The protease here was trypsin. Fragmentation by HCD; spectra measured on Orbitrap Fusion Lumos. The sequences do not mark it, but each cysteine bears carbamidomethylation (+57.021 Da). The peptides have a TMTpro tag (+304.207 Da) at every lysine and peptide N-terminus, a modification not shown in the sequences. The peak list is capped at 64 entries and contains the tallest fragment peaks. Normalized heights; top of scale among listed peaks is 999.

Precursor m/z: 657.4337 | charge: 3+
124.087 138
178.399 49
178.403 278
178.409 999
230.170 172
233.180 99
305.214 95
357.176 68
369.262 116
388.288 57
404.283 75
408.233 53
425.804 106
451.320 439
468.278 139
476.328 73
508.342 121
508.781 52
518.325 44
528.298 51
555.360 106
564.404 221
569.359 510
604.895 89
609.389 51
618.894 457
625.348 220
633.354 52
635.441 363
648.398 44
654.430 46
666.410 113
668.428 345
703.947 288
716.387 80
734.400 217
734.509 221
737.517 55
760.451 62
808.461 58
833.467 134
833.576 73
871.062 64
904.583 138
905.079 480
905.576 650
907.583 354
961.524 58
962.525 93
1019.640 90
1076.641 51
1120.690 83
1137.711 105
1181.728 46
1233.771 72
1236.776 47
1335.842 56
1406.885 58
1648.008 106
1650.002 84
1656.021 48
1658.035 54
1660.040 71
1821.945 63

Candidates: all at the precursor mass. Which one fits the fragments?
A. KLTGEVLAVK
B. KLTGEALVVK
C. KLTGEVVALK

C, which is KLTGEVVALK.

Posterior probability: 99%
Peaks accounted for: b5++ 569.359; b6++ 618.894; y1 451.320; y3 635.441; b7++ 668.428; b8++ 703.947; y2 564.404; y4 734.509; b1++ 369.262; b2++ 425.804; b5 1137.711; tag ion 305.214; y7 1019.640; y8 1120.690; y5 833.576; b3++ 476.328; y9 1233.771; b8 1406.885; b7 1335.842; b1 737.517; b6 1236.776